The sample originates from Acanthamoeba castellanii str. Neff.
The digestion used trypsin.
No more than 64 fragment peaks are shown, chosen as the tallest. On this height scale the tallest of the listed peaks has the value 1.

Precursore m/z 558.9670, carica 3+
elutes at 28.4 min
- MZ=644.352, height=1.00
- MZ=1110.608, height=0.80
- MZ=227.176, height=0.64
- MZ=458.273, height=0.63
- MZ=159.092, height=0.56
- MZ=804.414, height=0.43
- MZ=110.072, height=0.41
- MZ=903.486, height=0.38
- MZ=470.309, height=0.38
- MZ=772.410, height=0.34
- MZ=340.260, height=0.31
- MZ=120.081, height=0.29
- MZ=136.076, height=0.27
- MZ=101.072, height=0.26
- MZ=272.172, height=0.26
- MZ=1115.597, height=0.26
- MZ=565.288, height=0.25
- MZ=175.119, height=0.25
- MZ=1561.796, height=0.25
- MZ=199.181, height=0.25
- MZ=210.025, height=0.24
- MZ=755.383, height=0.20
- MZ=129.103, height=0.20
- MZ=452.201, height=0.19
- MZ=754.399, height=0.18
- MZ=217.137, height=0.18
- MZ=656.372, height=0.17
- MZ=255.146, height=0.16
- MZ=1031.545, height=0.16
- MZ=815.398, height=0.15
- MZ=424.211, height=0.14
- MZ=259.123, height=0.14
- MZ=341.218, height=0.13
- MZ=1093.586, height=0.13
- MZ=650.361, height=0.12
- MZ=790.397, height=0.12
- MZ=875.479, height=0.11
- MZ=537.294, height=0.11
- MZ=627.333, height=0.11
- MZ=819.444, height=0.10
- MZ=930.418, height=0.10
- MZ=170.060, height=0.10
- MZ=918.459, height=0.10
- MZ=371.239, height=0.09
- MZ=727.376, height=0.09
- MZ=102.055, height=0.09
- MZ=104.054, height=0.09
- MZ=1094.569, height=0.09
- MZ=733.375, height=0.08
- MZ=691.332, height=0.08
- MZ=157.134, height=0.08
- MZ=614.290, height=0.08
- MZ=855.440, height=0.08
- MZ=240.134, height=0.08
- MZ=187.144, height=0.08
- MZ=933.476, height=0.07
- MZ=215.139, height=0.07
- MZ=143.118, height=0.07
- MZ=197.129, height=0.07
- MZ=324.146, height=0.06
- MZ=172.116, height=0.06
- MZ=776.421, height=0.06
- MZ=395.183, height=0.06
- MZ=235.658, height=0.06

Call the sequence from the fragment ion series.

The neutral mass calculated from the precursor m/z 558.9670 and charge 3+ is 1673.879 Da.

y series, C-terminal end first, starting from the mass of water plus a proton (19.018):
y1 175.119: +156.101 = R
y2 272.172: +97.053 = P
y3 371.239: +99.067 = V
y4 458.273: +87.034 = S
y5 644.352: +186.079 = W
y6 772.410: +128.058 = Q
y? 1110.608: +338.198 = a gap that this step does not resolve
y? 1561.796: +451.188 = a gap that this step does not resolve
Beyond the last y ion, up to the whole peptide (MH+): 113.09 = L/I

b ladder, read from the N-terminal end, beginning with a proton (1.007):
b? 565.288: +564.281 = a gap that this step does not resolve
b? 733.375: +168.087 = possibly A + P
b? 804.414: +71.039 = A
b? 903.486: +99.072 = V
b? 1031.545: +128.059 = Q

Sequence with mass gaps: L[451.188][168.087]AVQWSVPR. Read L as L or I.

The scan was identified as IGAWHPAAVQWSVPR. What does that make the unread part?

- GAWH: calculated 451.197, observed 451.188
- PA: calculated 168.090, observed 168.087
Total: 1673.879 Da calculated, 1673.879 Da from the precursor.

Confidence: near certain
Peak annotations:
* 175.119 = y1
* 272.172 = y2
* 371.239 = y3
* 458.273 = y4
* 644.352 = y5
* 772.410 = y6
* 1110.608 = y10
* 1561.796 = y14
* 565.288 = b5
* 733.375 = b7
* 804.414 = b8
* 903.486 = b9
* 1031.545 = b10
* 255.146 = y2-NH3
* 627.333 = y5-NH3
* 754.399 = y6-H2O
* 755.383 = y6-NH3
* 1093.586 = y10-NH3
* 143.118 = a2
* 537.294 = a5
* 776.421 = a8
* 197.129 = int VP
* 240.134 = int PAA
* 324.146 = int WH
* 395.183 = int AWH
* 452.201 = int GAWH
* 101.072 = imm(Q)
* 110.072 = imm(H)
* 159.092 = imm(W)